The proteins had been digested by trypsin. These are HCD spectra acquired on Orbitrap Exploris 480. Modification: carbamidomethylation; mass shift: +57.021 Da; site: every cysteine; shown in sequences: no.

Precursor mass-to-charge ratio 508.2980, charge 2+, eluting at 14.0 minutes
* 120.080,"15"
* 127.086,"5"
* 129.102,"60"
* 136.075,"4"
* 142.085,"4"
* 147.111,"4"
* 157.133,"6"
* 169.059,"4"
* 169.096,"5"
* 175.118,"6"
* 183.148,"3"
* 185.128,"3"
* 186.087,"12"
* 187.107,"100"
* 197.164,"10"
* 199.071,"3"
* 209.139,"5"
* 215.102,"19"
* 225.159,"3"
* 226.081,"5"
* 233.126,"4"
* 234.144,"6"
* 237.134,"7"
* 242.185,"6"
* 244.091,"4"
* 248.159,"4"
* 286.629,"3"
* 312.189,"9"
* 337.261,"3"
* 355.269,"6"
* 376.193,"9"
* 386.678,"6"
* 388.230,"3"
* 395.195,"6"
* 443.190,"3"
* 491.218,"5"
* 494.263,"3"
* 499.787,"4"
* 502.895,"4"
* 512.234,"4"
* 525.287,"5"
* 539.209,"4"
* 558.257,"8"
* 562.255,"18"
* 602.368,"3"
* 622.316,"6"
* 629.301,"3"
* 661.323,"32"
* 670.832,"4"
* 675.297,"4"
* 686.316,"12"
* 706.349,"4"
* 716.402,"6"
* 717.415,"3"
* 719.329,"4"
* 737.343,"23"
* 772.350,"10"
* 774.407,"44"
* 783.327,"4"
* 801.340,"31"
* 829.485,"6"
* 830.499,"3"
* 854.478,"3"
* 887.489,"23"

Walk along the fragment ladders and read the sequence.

Precursor (2+) at m/z 508.2980: neutral mass 1014.581 Da.

y ladder as read from the C-terminus, with water plus a proton (19.018) as the base:
y1 175.118: +156.100 = R
y3 376.193: +201.075 = perhaps N + S (order unknown)
y4 491.218: +115.025 = D
y5 562.255: +71.037 = A
y6 661.323: +99.068 = V
y7 774.407: +113.084 = L/I
y8 887.489: +113.082 = L/I
Last y ion to whole peptide (MH+): 128.10 = K

Take a proton (1.007) as the start and read the b series from the N-terminus:
b2 242.185: +241.178 = perhaps K + L/I (order unknown)
b3 355.269: +113.084 = L/I

Reading, N- to C-terminus: KLLVAD[201.075]R (unresolved stretches are given as masses). Read L as L or I.

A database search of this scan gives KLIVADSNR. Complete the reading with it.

- SN: calculated 201.075, observed 201.075
Its calculated mass is 1014.582 Da, and the precursor gives 1014.581.

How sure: very high
Assigned peaks:
175.118,y(1)
225.159,b(2)-NH3
242.185,b(2)
312.189,b(6)-NH3++
337.261,b(3)-H2O
355.269,b(3)
376.193,y(3)
491.218,y(4)
499.787,p-NH3++
562.255,y(5)
661.323,y(6)
774.407,y(7)
887.489,y(8)